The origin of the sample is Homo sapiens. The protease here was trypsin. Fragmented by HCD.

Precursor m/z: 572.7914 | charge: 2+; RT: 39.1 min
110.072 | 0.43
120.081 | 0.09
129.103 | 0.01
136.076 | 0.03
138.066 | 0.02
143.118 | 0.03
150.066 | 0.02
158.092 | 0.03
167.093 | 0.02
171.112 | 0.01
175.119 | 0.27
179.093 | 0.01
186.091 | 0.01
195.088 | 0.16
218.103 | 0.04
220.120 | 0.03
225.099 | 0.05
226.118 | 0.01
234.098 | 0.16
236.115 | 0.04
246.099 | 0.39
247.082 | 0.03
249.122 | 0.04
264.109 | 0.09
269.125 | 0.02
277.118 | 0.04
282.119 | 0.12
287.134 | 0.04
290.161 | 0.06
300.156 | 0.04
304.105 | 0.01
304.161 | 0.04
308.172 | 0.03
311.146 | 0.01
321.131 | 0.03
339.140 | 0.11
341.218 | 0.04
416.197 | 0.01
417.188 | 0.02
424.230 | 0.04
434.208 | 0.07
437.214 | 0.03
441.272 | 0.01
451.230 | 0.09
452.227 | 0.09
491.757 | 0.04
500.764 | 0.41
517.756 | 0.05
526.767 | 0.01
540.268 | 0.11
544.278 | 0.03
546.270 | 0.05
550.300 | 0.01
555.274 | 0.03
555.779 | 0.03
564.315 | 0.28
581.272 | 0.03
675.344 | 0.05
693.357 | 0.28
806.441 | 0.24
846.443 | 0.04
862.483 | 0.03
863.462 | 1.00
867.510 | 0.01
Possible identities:
1) GSHGLEIFQ(deam)R (99%)
PTMs: deamidation on Q9
Chemical formula: C50H77N15O16
Monoisotopic mass: 1143.5673 Da
Precursor error: +0.9 ppm
Precursor neutral mass: 1143.568 Da
Residues the ladder does not order: none
Matched peaks:
110.072: immonium H
120.081: immonium F
143.118: int GL-CO
158.092: y(1)-NH3
167.093: int HG-CO
171.112: int GL
175.119: y(1)
195.088: int HG
225.099: int SH
249.122: int FQ(deam)-CO
264.109: b(3)-H2O
277.118: int FQ(deam)
282.119: b(3)
287.134: y(2)-NH3
300.156: int GLE
304.161: y(2)
308.172: int HGL
311.146: a(4)
321.131: b(4)-H2O
339.140: b(4)
424.230: a(5)
437.214: int HGLE
451.230: y(3)
452.227: b(5)
491.757: y(8)-H2O++
500.764: y(8)++
544.278: y(9)++
564.315: y(4)
581.272: b(6)
675.344: y(5)-H2O
693.357: y(5)
806.441: y(6)
846.443: y(7)-NH3
863.462: y(7)